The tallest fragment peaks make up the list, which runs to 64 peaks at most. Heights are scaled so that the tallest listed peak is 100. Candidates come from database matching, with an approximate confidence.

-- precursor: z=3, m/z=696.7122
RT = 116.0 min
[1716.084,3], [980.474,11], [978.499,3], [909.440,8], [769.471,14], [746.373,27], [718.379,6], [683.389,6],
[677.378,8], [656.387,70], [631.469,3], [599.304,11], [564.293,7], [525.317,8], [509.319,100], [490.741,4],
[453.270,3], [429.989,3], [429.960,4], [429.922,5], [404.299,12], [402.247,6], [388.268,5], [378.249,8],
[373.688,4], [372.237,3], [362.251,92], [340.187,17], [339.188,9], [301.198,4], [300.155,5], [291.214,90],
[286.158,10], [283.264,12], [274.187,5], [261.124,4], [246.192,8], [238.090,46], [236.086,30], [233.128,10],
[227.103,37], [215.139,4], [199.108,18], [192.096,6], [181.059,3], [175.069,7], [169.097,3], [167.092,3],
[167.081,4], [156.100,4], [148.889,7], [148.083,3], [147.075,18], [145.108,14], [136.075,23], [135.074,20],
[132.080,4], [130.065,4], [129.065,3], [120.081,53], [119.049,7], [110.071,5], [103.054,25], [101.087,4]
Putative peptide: (+144.10)-H(+57.02)PYFYAPELLFFAK(+144.10) - 0.90
Elemental formula: C100[13C]6H146N20[15N]2O22
Matched intensity: 67%
Cleavages seen: 10 of 13
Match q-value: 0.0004
Neutral mass: 2087.115 Da
Residues whose order the peaks leave open: P2-Y3, P7-L9
Marked peaks: {"imm H": 110.071, "imm F": 120.081, "imm Y": 136.075, "whole tag": 145.108, "internal AP": 169.097, "internal PE-CO": 199.108, "internal PE": 227.103, "internal PY-CO": 233.128, "internal PY": 261.124, "y1-NH3": 274.187, "y1": 291.214, "b3^2": 300.155, "b1": 339.188, "internal PEL": 340.187, "y2": 362.251, "b4^2": 373.688, "internal PELL": 453.270, "b6^2": 490.741, "y3": 509.319, "b3": 599.304, "y4": 656.387, "a4": 718.379, "b4": 746.373, "y5": 769.471, "b5": 909.440, "b6": 980.474}

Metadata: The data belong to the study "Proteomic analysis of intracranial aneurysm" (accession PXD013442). Sample: Homo sapiens. Experimental condition: material: brain vessel tissue; groups in itraq mix: control and three intracranial aneurysm subgroups (pooled). Proteolysis was carried out with trypsin. The instrument in this experiment was LTQ Orbitrap; ions were fragmented by HCD.